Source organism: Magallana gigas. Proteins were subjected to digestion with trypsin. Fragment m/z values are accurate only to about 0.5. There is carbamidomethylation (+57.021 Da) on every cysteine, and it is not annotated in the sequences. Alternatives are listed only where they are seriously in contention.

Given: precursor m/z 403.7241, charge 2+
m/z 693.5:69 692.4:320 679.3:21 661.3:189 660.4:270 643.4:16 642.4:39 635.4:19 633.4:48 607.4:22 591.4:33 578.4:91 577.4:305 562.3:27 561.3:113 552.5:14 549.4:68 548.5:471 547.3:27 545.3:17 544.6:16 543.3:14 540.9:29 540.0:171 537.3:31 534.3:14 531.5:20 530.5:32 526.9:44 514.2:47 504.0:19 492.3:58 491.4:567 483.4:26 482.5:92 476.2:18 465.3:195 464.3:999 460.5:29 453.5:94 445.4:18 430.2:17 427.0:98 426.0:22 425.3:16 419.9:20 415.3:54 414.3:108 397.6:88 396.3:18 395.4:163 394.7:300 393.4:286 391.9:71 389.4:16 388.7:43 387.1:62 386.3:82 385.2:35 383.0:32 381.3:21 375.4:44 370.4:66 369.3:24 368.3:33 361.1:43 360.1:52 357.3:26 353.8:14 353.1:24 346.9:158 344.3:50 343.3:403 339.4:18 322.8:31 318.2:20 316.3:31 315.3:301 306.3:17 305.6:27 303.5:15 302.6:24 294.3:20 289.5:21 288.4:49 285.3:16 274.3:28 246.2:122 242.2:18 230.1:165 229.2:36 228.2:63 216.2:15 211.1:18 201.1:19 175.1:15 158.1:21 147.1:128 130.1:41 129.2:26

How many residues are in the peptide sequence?
Its length is 8 residues.

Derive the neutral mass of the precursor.
805.434 Da. Working: subtract the proton mass 1.00728 from the m/z, then multiply by 2.

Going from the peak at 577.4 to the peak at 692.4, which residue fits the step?
gap=115.0; residue=aspartate (D); residue mass=115.0

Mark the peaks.
147.1 -> y1, 230.1 -> b3, 246.2 -> y2, 343.3 -> b4, 346.9 -> y6++, 386.3 -> a5, 393.4 -> y3, 394.7 -> parent-H2O++, 414.3 -> b5, 464.3 -> y4, 465.3 -> y4 13C, 561.3 -> b6, 562.3 -> b6 13C, 577.4 -> y5, 578.4 -> y5 13C, 642.4 -> b7-H2O, 643.4 -> b7-H2O 13C, 660.4 -> b7, 692.4 -> y6, 693.5 -> y6 13C

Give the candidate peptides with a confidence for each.
- GGDIAFVK	0.99

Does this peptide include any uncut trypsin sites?
No, none.

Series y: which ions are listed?
y1, y2, y3, y4, y5 and y6.

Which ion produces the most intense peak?
Identity of m/z 464.3: y4 - the last 4 residues (AFVK), charge 1+.

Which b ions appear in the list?
b3, b4, b5, b6 and b7.